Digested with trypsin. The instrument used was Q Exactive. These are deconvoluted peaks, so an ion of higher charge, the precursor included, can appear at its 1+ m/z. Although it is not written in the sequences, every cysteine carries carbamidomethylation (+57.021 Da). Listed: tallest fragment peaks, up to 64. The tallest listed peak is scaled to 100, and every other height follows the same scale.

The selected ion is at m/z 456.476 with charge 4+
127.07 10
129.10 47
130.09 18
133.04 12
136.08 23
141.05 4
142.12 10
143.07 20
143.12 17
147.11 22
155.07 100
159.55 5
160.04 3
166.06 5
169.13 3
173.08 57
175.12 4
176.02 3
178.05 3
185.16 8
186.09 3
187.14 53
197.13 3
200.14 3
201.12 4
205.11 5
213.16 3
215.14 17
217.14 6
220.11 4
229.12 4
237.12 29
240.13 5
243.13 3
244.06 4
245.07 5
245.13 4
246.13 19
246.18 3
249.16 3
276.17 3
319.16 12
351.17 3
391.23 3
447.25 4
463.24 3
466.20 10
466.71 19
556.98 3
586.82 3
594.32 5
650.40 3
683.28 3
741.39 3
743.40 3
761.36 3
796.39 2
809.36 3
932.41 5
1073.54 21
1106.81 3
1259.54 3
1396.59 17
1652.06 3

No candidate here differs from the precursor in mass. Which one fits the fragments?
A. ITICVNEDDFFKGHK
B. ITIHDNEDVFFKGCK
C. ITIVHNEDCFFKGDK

C, which is ITIVHNEDCFFKGDK. Count the b and y ions that match: 2 for A, 2 for B and 9 for C.

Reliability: secure
Ions assigned: y1-H2O (129.10); y1-NH3 (130.09); imm(C(cam)) (133.04); y1 (147.11); a2 (187.14); b2-H2O (197.13); b2 (215.14); y3 (319.16); y4 (447.25); y11^3 (466.20); y5 (594.32); y6 (741.39); y10 (1259.54); y11 (1396.59)